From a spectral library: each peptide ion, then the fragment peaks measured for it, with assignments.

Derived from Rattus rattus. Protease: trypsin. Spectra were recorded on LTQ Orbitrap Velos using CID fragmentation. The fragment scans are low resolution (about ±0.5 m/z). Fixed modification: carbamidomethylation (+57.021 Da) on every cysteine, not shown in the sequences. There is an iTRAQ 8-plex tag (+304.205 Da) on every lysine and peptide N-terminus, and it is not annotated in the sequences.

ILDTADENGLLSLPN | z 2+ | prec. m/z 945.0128
[
315.3, int 9
341.4, int 4
466.4, int 5
471.4, int 5
478.4, int 6
503.2, int 7
531.5, int 5 b2
582.4, int 6
631.7, int 11
683.2, int 6
730.4, int 9
774.5, int 4
776.4, int 5
830.7, int 4
833.6, int 4
840.6, int 6
845.7, int 6
851.5, int 9
872.6, int 6
897.7, int 5
983.7, int 6
998.5, int 8
1049.6, int 4
1084.6, int 5
1175.8, int 5
1176.5, int 4
1233.8, int 15 b9
1301.7, int 5
1341.8, int 6 y13-NH3
1346.8, int 22 b10
1450.0, int 8
1460.0, int 31 b11
1470.9, int 5
1510.9, int 4
1528.0, int 7
1546.2, int 10
1547.0, int 25 b12
1642.1, int 24 b13-H2O
1643.1, int 4
1660.0, int 100 b13
]
Assignment confidence: 99%

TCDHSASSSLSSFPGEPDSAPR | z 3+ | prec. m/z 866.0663
[
430.3, int 6 y4
463.4, int 5 y9^2
532.4, int 4 b7^2
566.6, int 3
601.4, int 9
610.5, int 14 b9-H2O^2
619.4, int 4 b9^2
642.4, int 19 y6
643.4, int 6 y6 M+1
667.0, int 18 b10-H2O^2
676.1, int 7 b10^2
681.4, int 4 b3
710.6, int 15 b11-H2O^2
719.3, int 9 b11^2
720.1, int 8
745.1, int 32
746.0, int 3
754.2, int 27 b12-H2O^2
755.1, int 3
763.2, int 6 b12^2
813.4, int 6
814.2, int 4
818.7, int 9
822.7, int 8
827.7, int 61 b13-H2O^2
828.5, int 15 y8
836.7, int 16 b13^2
837.5, int 3
925.5, int 100 y9
926.5, int 40 y9 M+1
927.5, int 6
977.9, int 9 b16^2
978.6, int 13
1072.6, int 13 y10
1073.6, int 7 y10 M+1
1084.3, int 3 b18^2
1159.6, int 8 y11
1160.6, int 6 y11 M+1
1246.6, int 10 y12
1247.6, int 7 y12 M+1
]
Assignment confidence: 99%